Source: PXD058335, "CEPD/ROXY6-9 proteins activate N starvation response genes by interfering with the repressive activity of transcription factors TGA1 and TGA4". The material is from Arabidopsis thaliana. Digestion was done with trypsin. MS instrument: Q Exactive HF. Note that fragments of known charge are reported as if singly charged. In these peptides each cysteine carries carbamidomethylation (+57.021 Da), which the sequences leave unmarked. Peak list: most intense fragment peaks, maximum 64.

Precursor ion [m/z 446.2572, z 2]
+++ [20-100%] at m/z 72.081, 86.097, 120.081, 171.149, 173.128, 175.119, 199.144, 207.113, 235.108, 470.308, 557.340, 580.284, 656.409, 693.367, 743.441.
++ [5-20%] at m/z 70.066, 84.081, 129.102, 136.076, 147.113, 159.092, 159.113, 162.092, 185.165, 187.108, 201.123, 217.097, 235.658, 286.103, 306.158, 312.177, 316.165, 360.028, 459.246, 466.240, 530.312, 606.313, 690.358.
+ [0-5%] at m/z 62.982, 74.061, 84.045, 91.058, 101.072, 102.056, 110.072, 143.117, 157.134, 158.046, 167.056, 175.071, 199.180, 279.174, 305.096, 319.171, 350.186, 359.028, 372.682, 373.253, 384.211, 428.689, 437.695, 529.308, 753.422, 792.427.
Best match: VVLNFSGR (prob. 95%)
Intensity explained: 42% | Bonds covered: 5 of 7 | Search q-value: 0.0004 | Order not fixed by the main ion series: S6-G7
Fragment matches:
72.081  Imm-V
86.097  Imm-L/I
120.081  Imm-F
171.149  a2
175.119  y1
199.144  b2
319.171  y3
466.240  y4
580.284  y5
693.367  y6
Probable second peptide in the scan: FSVSPVVR (2+), giving b2 235.108, y3 373.253, y4 470.308, y5 557.340, y6 656.409, y7 743.441